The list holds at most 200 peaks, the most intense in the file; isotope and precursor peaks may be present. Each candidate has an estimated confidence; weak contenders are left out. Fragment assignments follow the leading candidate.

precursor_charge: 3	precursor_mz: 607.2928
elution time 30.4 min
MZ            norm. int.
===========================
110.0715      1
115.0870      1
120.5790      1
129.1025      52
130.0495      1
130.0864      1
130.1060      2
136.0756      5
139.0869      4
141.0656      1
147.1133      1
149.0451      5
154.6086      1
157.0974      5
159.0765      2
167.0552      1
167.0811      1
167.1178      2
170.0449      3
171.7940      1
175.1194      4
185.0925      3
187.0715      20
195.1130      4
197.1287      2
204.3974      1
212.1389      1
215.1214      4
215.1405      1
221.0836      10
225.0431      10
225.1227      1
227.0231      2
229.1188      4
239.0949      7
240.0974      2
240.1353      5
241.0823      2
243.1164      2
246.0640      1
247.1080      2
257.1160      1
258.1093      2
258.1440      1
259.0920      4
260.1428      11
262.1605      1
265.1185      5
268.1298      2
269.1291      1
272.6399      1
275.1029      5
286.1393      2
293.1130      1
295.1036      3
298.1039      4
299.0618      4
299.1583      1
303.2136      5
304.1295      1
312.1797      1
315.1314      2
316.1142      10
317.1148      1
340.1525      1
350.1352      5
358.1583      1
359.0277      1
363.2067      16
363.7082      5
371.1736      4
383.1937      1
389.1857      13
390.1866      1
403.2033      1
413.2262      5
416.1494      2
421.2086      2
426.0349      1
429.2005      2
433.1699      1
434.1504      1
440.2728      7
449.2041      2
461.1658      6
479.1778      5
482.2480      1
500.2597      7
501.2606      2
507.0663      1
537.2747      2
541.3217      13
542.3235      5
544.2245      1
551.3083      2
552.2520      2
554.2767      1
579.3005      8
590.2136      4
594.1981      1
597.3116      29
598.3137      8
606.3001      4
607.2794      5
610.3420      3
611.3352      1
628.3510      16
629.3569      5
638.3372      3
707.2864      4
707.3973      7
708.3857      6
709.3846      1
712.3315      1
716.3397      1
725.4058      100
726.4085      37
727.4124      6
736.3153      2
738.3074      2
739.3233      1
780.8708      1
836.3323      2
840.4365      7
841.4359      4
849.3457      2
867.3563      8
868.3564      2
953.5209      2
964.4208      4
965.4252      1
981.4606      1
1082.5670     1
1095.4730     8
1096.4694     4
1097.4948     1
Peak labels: 147.1133 y1, 303.2136 y2, 440.2728 y3, 541.3217 y4, 628.3510 y5, 725.4058 y6, 363.2067 y6^2, 840.4365 y7, 953.5209 y8, 1082.5670 y9, 716.3397 y12^2, 780.8708 y13^2, 260.1428 b2, 389.1857 b3, 552.2520 b4, 738.3074 b6, 867.3563 b7, 1095.4730 b9, 129.1025 y1-H2O, 130.0864 y1-NH3, 262.1605 y4-H2O^2, 610.3420 y5-H2O, 611.3352 y5-NH3, 707.3973 y6-H2O, 708.3857 y6-NH3, 243.1164 b2-NH3, 371.1736 b3-H2O, 849.3457 b7-H2O, 157.0974 int(PS-CO), 159.0765 int(GE-CO), 167.0811 int(PS-H2O), 185.0925 int(PS), 187.0715 int(GE), 229.1188 int(ID), 240.1353 int(KE-H2O), 241.0823 int(EQ(+0.98)-H2O), 258.1440 int(KE), 259.0920 int(EQ(+0.98)), 265.1185 int(EY-CO), 268.1298 int(PST-H2O), 275.1029 int(EY-H2O), 286.1393 int(PST), 293.1130 int(EY), 298.1039 int(GEQ(+0.98)-H2O), 316.1142 int(GEQ(+0.98)), 350.1352 int(EYG), 358.1583 int(Q(+0.98)ID), 421.2086 int(KEY), 429.2005 int(GEQ(+0.98)I), 479.1778 int(EYGE), 482.2480 int(STHR), 579.3005 int(PSTHR), 110.0715 imm. H, 136.0756 imm. Y, 130.1060 y1-H2O M+1, 317.1148 int(GEQ(+0.98)) M+1, 363.7082 y6^2 M+1, 390.1866 b3 M+1, 542.3235 y4 M+1, 629.3569 y5 M+1, 709.3846 y6-NH3 M+1, 726.4085 y6 M+1, 727.4124 y6 M+2, 841.4359 y7 M+1, 868.3564 b7 M+1, 1096.4694 b9 M+1
Possible identities:
1) MKEYGEQ(+0.98)IDPSTHRK	99%
Mods: deamidation on Q7
Calculated monoisotopic mass: 1818.8570 Da
Precursor error: -0.3 ppm
Explained intensity: 71%
Source protein: Protein canopy homolog 2 (CNPY2, Q9Y2B0)
Taxon: Homo sapiens
Neutral mass: 1818.857 Da

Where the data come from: Biological source: Homo sapiens. Digestion of the proteins employed trypsin. Acquired with HCD fragmentation.